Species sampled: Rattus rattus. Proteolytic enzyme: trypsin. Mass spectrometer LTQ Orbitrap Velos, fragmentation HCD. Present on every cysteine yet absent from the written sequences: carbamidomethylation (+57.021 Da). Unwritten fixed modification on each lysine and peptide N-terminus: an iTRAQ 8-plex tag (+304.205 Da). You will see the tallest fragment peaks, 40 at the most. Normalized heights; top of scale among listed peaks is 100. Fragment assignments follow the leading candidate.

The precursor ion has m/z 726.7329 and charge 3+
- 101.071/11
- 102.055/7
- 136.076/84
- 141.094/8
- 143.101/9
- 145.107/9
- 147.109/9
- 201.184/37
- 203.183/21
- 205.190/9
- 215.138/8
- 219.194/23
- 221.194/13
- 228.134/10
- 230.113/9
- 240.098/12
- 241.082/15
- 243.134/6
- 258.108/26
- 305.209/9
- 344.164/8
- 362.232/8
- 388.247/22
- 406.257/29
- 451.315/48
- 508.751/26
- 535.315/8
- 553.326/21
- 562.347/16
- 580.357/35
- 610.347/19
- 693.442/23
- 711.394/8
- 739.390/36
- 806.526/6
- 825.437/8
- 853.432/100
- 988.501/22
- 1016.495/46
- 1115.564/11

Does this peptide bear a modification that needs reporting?
No modifications to list.

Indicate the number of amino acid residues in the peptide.
The peptide has 13 residues.

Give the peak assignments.
- 451.315: y1+ +K
- 580.357: y2+ +E
- 693.442: y3+ +L
- 806.526: y4+ +L
- 406.257: b1+ +T
- 553.326: b2+ +F
- 610.347: b3+ +G
- 739.390: b4+ +E
- 853.432: b5+ +N
- 1016.495: b6+ +Y
- 1115.564: b7+ +V
- 562.347: y2-H2O+
- 711.394: y9-H2O++
- 535.315: b2-H2O+
- 825.437: a5+
- 988.501: a6+
- 215.138: int EL-CO
- 228.134: int VQ
- 230.113: int QE-CO
- 240.098: int QE-H2O
- 243.134: int EL
- 258.108: int QE
- 101.071: imm Q
- 102.055: imm E
- 136.076: imm Y
- 305.209: whole tag

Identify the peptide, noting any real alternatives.
TFGENYVQELLEK
Probability: 0.99

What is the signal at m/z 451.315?
m/z 451.315 is identified as y1+, representing the last residue (K), charge 1+.

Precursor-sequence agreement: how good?
Theoretical m/z = 726.7349, thus error = -2.8 ppm.

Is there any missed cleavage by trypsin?
No, none.